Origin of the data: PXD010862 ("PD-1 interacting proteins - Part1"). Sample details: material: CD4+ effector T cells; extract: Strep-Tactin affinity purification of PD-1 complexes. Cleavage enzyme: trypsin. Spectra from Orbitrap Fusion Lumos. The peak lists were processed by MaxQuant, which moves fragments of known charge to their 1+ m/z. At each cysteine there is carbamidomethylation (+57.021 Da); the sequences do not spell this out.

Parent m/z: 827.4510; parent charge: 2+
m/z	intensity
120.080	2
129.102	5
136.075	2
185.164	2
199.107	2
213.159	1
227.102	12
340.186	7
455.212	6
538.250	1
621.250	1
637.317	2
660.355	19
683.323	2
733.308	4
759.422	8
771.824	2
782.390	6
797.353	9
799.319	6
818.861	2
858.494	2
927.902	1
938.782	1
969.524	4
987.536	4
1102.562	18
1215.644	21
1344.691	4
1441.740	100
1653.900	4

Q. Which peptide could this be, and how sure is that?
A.
1) LVPELDT(+27.99)VVPLESSK 0.90

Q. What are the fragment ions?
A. 129.102 y1-H2O, 185.164 a2, 199.107 PE-CO internal, 213.159 b2, 227.102 PE internal, 340.186 PEL internal, 455.212 PELD internal, 660.355 y6, 683.323 PELDT(+27.99)V internal, 759.422 y7, 858.494 y8, 969.524 y9-H2O, 987.536 y9, 1102.562 y10, 1215.644 y11, 1344.691 y12, 1441.740 y13, 1653.900 precursor

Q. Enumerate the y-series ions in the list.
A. y6, y7, y8, y9, y10, y11, y12 and y13.

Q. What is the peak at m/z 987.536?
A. m/z 987.536 represents y9, namely the last 9 residues (TVVPLESSK), charge 1+.

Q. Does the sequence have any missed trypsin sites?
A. Missed cleavages: none.

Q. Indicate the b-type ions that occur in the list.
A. b2.